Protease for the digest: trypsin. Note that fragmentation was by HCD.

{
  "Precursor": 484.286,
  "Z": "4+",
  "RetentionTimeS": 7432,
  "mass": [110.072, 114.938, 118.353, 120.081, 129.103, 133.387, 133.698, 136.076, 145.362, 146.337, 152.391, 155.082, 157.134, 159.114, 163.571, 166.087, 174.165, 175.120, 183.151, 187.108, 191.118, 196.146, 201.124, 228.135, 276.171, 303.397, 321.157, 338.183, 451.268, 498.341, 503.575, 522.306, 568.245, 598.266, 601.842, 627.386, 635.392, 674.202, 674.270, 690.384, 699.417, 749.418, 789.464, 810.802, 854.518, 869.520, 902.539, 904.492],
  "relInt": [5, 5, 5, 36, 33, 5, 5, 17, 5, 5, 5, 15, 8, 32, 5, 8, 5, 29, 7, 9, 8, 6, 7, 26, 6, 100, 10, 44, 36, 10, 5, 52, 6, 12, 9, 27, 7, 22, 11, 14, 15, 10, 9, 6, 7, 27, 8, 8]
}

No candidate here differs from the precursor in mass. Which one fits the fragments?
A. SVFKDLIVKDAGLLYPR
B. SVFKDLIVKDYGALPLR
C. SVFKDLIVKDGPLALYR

C.

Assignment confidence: 99%
Labelled peaks: 522.31 y(4) | 338.18 y(2) | 120.08 Imm-F | 451.27 y(3) | 159.11 a(2) | 175.12 y(1) | 136.08 Imm-Y | 155.08 int GP | 690.38 b(6) | 321.16 y(2)-NH3 | 187.11 b(2) | 789.46 y(7) | 601.84 b(11)²⁺ | 902.54 b(8) | 904.49 y(8) | 635.39 y(5) | 276.17 int FK